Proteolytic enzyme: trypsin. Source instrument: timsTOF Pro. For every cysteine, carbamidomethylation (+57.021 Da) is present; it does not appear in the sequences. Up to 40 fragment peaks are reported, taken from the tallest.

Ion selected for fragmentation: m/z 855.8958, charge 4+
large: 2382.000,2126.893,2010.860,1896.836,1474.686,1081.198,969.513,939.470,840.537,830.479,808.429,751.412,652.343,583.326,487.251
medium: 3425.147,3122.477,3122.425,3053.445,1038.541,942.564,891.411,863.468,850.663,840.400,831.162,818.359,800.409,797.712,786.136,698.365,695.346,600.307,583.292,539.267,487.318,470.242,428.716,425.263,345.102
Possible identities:
* SSHLNIVGMVGSIDNDFCGTDMTIGTDSALHR (prob. 0.90)
Mods: only the fixed ones
Chemical formula: C141H226N42O51S3
Error: -0.1 ppm
Intensity explained: 53%
Bonds covered: 15 of 31
Measured neutral mass: 3419.554 Da
Residues whose order the peaks leave open: S1-N5, G11-D14, F17-C18, G19-T23, G25-T26, S28-A29, L30-R32
Peak assignments:
* 345.102 = internal-DND
* 425.263 = y3
* 428.716 = y8++
* 470.242 = b9++
* 539.267 = b5
* 583.292 = b12-NH3++
* 583.326 = y5
* 652.343 = b6
* 698.365 = y6
* 751.412 = b7
* 808.429 = b8
* 891.411 = y16++
* 939.470 = b9
* 969.513 = y9
* 1038.541 = b10
* 1474.686 = y14
* 1896.836 = y17
* 2010.860 = y18